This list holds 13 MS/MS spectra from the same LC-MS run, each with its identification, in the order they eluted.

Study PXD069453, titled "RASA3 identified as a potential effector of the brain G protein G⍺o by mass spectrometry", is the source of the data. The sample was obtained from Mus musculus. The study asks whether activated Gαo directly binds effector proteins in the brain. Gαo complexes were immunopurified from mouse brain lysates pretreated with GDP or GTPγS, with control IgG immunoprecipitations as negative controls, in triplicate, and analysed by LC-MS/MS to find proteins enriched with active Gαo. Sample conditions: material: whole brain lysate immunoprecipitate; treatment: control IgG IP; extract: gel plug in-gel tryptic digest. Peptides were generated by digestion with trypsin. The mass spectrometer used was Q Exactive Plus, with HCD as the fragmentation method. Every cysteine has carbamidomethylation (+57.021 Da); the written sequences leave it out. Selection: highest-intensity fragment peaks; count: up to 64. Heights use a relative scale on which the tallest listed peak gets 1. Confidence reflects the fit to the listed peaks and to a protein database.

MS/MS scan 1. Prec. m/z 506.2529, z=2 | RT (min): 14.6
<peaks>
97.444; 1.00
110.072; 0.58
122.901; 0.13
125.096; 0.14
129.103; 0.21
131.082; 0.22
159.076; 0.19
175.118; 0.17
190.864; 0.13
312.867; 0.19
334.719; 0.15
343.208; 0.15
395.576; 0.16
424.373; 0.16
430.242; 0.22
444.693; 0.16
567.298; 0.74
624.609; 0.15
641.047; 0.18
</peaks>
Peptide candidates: {"SATGQHSPAR": 0.99}
Calculated mass: 1010.4894 Da
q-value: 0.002
Fragment matches:
110.072 imm H
131.082 a2
159.076 b2
175.118 y1
343.208 y3
430.242 y4
567.298 y5

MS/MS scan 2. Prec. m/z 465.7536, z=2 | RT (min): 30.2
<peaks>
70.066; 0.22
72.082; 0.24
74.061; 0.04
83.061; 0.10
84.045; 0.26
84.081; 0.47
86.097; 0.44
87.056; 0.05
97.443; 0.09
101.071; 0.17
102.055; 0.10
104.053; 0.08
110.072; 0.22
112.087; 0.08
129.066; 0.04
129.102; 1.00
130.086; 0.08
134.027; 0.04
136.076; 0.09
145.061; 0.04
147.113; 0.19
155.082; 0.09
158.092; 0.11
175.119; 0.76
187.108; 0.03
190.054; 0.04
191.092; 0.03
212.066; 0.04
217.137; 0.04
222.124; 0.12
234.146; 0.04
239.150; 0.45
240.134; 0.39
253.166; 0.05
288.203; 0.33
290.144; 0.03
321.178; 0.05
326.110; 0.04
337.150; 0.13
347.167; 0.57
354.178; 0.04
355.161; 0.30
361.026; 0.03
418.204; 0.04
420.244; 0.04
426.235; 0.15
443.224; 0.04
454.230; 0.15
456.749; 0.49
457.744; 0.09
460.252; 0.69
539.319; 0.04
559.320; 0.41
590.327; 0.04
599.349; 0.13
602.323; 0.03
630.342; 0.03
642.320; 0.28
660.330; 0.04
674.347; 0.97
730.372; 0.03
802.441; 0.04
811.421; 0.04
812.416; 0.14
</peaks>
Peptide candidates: {"QKDVLGDR": 0.99}
Calculated mass: 929.4930 Da
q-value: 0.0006
Fragment matches:
72.082 imm V
84.045 imm Q-NH3
84.081 imm K-NH3
86.097 imm L/I
101.071 a1
112.087 imm R-NH3
158.092 y1-NH3
175.119 y1
239.150 b2-H2O
240.134 b2-NH3
290.144 y2
347.167 y3
354.178 b3-H2O
355.161 b3-NH3
443.224 y4-NH3
454.230 b4-NH3
456.749 parent-H2O^2+
460.252 y4
559.320 y5
674.347 y6
802.441 y7

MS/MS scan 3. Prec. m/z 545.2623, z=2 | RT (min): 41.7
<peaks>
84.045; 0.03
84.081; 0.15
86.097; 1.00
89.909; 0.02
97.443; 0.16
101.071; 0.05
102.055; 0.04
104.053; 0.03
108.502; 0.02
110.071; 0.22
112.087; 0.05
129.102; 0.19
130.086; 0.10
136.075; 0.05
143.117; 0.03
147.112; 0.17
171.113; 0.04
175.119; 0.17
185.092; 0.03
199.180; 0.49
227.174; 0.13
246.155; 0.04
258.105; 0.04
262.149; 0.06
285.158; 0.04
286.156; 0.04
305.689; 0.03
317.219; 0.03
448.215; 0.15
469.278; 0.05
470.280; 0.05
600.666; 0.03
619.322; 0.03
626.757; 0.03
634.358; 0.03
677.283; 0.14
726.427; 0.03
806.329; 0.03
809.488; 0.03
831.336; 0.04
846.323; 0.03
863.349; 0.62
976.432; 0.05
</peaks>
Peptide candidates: {"LLGENDGESR": 0.99}
Calculated mass: 1088.5098 Da
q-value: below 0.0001
Fragment matches:
84.045 imm E-H2O
86.097 imm L/I
102.055 imm E
112.087 imm R-NH3
143.117 int(LG-CO)
171.113 int(LG)
175.119 y1
199.180 a2
227.174 b2
262.149 y2
448.215 y4
677.283 y6
806.329 y7
846.323 y8-NH3
863.349 y8
976.432 y9

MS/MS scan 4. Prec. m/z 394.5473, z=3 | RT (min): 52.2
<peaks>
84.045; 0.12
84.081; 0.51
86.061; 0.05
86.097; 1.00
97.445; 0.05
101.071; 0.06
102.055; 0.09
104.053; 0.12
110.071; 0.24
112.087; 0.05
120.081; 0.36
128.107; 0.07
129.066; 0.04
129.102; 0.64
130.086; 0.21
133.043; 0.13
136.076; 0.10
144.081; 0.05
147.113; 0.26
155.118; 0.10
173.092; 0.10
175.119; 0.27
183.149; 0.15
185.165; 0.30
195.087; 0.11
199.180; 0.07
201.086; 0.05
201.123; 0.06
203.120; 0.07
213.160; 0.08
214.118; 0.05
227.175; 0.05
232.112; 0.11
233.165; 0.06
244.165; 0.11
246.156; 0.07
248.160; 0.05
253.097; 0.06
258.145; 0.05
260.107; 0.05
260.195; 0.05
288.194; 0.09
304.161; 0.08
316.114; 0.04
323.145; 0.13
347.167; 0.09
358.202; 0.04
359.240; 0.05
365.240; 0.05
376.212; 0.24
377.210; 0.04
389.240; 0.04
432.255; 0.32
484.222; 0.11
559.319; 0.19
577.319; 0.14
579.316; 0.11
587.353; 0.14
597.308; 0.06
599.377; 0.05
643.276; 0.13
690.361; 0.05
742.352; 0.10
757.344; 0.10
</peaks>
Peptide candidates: {"GGVILVSHDER": 0.99}
Calculated mass: 1180.6200 Da
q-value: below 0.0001
Fragment matches:
84.045 imm E-H2O
86.097 imm L/I
102.055 imm E
110.071 imm H
112.087 imm R-NH3
175.119 y1
214.118 b3
304.161 y2
643.276 y5
742.352 y6

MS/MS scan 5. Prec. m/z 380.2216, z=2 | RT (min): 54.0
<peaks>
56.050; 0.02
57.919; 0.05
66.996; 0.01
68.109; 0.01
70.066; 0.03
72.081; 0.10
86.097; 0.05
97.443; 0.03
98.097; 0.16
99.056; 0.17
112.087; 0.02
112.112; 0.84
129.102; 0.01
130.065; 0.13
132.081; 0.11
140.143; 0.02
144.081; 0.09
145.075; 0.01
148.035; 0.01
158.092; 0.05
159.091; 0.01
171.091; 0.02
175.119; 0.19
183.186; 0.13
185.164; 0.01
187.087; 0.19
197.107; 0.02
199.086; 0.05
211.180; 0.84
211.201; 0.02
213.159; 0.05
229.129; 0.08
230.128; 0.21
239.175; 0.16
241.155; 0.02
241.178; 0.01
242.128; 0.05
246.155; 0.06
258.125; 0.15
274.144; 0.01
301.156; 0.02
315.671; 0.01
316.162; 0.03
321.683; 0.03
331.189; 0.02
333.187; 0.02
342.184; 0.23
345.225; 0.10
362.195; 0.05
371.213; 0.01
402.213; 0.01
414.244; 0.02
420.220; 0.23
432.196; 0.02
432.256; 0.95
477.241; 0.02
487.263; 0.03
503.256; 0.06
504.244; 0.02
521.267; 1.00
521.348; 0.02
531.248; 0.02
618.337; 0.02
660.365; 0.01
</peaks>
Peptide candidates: {"VLDSVAR": 0.99}
Calculated mass: 758.4287 Da
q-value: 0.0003
Fragment matches:
72.081 imm V
86.097 imm L/I
112.087 imm R-NH3
158.092 y1-NH3
175.119 y1
185.164 a2
213.159 b2
229.129 y2-NH3
246.155 y2
274.144 y5^2+
321.683 y6-H2O^2+
345.225 y3
371.213 parent-H2O^2+
414.244 y4-H2O
432.256 y4
660.365 y6

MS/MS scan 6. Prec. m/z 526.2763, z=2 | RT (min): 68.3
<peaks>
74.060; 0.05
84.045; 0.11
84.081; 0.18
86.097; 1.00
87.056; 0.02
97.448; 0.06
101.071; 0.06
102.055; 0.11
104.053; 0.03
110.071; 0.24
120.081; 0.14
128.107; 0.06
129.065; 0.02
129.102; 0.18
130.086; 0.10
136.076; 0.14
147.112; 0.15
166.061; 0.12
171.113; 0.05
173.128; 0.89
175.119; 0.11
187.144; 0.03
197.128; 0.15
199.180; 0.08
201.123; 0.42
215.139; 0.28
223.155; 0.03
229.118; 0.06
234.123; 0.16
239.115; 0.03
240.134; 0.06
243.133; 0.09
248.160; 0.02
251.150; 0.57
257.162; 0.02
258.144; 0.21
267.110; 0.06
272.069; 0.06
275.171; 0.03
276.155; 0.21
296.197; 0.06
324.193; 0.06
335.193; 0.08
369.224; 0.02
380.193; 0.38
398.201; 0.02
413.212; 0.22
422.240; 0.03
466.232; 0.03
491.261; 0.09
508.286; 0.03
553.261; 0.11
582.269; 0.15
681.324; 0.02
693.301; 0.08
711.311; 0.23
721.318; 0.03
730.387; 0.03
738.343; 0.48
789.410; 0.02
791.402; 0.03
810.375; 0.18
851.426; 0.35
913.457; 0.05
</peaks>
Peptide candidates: {"SLLGQSMSTK": 0.99}
Calculated mass: 1050.5379 Da
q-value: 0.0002
Fragment matches:
74.060 imm T
84.045 imm Q-NH3
84.081 imm K-NH3
86.097 imm L/I
101.071 imm Q
104.053 imm M
129.102 y1-H2O
130.086 y1-NH3
147.112 y1
171.113 int(LG)
173.128 a2
201.123 b2
248.160 y2
296.197 b3-H2O
335.193 y3
466.232 y4
553.261 y5
681.324 y6
721.318 y7-NH3
738.343 y7
851.426 y8

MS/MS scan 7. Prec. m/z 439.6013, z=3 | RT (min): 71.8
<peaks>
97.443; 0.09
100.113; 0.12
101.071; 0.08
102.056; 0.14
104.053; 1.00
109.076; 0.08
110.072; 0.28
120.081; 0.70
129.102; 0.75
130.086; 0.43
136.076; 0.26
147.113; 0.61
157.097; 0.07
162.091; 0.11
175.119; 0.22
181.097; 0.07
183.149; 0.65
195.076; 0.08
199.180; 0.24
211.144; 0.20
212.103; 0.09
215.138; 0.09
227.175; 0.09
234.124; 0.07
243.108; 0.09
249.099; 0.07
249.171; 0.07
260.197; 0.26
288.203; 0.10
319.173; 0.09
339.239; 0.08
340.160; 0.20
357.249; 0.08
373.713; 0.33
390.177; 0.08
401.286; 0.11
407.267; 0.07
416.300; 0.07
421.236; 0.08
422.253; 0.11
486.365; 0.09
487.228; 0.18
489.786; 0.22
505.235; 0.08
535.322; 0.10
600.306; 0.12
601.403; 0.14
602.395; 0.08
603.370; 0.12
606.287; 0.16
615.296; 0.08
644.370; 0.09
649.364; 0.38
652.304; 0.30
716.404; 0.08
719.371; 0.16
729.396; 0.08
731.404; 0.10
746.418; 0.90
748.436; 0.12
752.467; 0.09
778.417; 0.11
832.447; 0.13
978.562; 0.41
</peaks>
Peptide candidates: {"KPIPEEHLILK": 0.99}
Calculated mass: 1315.7864 Da
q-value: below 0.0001
Fragment matches:
102.056 imm E
110.072 imm H
129.102 y1-H2O
130.086 y1-NH3
147.113 y1
260.197 y2
339.239 b3
486.365 y4
489.786 y8^2+
752.467 y6
978.562 y8

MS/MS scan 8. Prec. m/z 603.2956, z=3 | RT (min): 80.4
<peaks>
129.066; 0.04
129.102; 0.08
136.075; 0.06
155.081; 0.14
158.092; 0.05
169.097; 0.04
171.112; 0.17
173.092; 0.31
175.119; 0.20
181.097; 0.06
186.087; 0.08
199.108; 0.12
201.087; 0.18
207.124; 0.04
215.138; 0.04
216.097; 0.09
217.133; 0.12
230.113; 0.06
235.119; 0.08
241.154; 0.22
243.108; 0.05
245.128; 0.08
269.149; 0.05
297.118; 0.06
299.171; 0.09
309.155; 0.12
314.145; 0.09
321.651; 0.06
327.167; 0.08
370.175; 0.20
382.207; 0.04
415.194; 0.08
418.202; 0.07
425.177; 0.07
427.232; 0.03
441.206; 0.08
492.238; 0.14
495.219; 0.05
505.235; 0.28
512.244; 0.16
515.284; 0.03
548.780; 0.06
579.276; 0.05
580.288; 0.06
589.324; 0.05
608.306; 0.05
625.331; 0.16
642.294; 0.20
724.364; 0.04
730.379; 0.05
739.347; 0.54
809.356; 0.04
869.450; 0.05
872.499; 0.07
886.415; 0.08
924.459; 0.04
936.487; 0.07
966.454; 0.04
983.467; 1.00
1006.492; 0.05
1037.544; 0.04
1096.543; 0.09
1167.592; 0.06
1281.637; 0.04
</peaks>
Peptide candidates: {"AEPTQNALPFPHSAGDR": 0.99}
Calculated mass: 1806.8649 Da
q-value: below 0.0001
Fragment matches:
129.066 int(AG)
158.092 y1-NH3
171.112 int(PT-CO)
173.092 a2
175.119 y1
181.097 int(PT-H2O)
186.087 int(NA)
199.108 int(PT)
201.087 b2
207.124 int(PH-CO)
216.097 int(SAG)
217.133 int(PF-CO)
230.113 int(TQ)
235.119 int(PH)
243.108 int(QN)
245.128 int(PF)
299.171 int(NAL)
309.155 int(PTQ-H2O)
314.145 int(QNA)
321.651 y6^2+
327.167 int(PTQ)
370.175 y7^2+
415.194 int(TQNA)
418.202 y4
427.232 int(QNAL)
441.206 int(PTQN)
492.238 y9^2+
505.235 y5
512.244 int(PTQNA)
548.780 y10^2+
625.331 int(PTQNAL)
642.294 y6
739.347 y7
886.415 y8
983.467 y9
1096.543 y10
1167.592 y11
1281.637 y12

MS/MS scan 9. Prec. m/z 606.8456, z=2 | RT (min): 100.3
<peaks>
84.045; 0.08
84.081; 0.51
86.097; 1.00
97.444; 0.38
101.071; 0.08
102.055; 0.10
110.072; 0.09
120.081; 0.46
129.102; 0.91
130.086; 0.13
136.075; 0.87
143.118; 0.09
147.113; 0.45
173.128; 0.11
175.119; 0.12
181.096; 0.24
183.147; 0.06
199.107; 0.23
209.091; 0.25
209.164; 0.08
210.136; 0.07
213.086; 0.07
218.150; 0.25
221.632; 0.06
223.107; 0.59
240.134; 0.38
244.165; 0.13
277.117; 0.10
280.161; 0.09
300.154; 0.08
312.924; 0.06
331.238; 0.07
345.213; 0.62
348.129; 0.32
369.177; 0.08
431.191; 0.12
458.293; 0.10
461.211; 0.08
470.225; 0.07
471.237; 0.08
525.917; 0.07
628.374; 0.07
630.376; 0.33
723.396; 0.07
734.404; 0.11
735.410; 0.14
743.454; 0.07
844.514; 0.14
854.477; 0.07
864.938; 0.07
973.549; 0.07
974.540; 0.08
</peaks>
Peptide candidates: {"[Gln->pyro-Glu]-QKETLEAVLAK": 0.99}
Calculated mass: 1211.6762 Da
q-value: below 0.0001
Fragment matches:
84.045 a1
84.081 imm K-NH3
86.097 imm L/I
101.071 imm Q
102.055 imm E
129.102 y1-H2O
130.086 y1-NH3
147.113 y1
218.150 y2
223.107 b2-NH3
240.134 b2
300.154 int(EAV)
331.238 y3
369.177 b3
470.225 b4
630.376 y6
743.454 y7
844.514 y8
973.549 y9

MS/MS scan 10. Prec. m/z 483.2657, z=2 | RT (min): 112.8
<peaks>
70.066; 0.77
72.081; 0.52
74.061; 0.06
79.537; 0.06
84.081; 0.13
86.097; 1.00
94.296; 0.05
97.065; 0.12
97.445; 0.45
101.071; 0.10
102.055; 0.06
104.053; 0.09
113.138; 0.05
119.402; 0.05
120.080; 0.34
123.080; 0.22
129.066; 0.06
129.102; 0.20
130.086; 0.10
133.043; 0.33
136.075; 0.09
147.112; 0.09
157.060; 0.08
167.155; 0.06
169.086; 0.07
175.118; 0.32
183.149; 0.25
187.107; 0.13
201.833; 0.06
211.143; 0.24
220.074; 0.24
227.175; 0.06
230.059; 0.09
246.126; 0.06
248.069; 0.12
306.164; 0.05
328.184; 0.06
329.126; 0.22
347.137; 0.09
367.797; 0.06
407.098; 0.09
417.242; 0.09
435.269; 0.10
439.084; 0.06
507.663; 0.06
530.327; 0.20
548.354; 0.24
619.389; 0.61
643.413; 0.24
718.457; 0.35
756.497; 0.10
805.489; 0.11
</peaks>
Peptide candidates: {"CSVALLFR": 0.99}
Calculated mass: 964.5164 Da
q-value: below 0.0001
Fragment matches:
72.081 imm V
86.097 imm L/I
120.080 imm F
133.043 a1
175.118 y1
187.107 int(SV)
220.074 a2
227.175 int(LL)
230.059 b2-H2O
248.069 b2
329.126 b3-H2O
347.137 b3
435.269 y3
548.354 y4
619.389 y5
718.457 y6
805.489 y7

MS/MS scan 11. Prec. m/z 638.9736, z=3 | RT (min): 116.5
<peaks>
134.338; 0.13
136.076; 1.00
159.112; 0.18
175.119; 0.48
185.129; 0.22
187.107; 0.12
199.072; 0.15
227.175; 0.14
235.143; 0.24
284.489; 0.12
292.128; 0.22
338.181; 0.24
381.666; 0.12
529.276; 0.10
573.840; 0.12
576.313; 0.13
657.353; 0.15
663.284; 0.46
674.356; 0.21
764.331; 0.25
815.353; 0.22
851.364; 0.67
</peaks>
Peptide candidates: {"LADFNIYQVSTAEQCR": 0.90}
Calculated mass: 1913.8942 Da
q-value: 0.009
Fragment matches:
136.076 imm Y
159.112 int(VS-CO)
175.119 y1
185.129 b2
187.107 int(VS)
292.128 int(YQ)
663.284 y5
674.356 b6
764.331 y6
851.364 y7

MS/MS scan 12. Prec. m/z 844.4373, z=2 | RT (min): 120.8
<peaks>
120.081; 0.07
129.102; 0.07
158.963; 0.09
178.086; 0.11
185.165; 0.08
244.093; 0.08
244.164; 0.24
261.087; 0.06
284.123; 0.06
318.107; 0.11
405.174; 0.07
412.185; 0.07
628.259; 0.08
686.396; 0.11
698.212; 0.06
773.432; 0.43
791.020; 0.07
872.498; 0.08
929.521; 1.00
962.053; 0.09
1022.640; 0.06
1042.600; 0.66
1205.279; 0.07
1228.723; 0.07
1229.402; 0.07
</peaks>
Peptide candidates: {"TDQDSVIGVSPAVMIR": 0.90}
Calculated mass: 1686.8611 Da
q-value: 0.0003
Fragment matches:
244.093 int(DQ)
628.259 b6-H2O
686.396 y6
773.432 y7
872.498 y8
929.521 y9
1042.600 y10

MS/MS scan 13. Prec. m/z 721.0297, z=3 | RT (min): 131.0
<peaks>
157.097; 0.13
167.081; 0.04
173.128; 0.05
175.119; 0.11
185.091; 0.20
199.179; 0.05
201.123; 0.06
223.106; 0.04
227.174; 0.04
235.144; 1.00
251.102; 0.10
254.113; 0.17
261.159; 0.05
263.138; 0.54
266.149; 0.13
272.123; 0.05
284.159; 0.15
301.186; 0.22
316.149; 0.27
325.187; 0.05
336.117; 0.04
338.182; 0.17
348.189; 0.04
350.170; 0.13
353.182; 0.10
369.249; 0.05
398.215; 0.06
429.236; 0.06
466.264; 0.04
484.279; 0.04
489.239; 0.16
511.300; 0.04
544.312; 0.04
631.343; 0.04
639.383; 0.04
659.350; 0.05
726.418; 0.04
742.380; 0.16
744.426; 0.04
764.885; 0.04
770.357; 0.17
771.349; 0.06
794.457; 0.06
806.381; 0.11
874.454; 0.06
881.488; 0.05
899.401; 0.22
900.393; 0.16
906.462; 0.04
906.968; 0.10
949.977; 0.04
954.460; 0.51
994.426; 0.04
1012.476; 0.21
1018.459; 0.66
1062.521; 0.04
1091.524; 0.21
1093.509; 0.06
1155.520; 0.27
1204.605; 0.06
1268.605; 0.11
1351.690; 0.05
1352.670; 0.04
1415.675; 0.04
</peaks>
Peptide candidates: {"VYSPSVLFLHPDM[Oxidation]GIGGAER": 0.99}
Calculated mass: 2160.0674 Da
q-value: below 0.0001
Fragment matches:
157.097 int(SP-CO)
167.081 int(SP-H2O)
175.119 y1
185.091 int(SP)
223.106 int(YS-CO)
235.144 a2
251.102 int(YS)
254.113 int(SPS-H2O)
261.159 int(LF)
263.138 b2
266.149 int(PSV-H2O)
272.123 int(SPS)
284.159 int(PSV)
350.170 b3
398.215 int(FLH)
489.239 y5
511.300 int(LFLH)
544.312 int(PSVLF)
659.350 y7
742.380 y8-CH4SO
764.885 y14^2+
806.381 y8
874.454 y17-CH4SO^2+
906.462 y17^2+
949.977 y18^2+
954.460 y10-CH4SO
1018.459 y10
1091.524 y11-CH4SO
1155.520 y11
1204.605 y12-CH4SO
1268.605 y12
1415.675 y13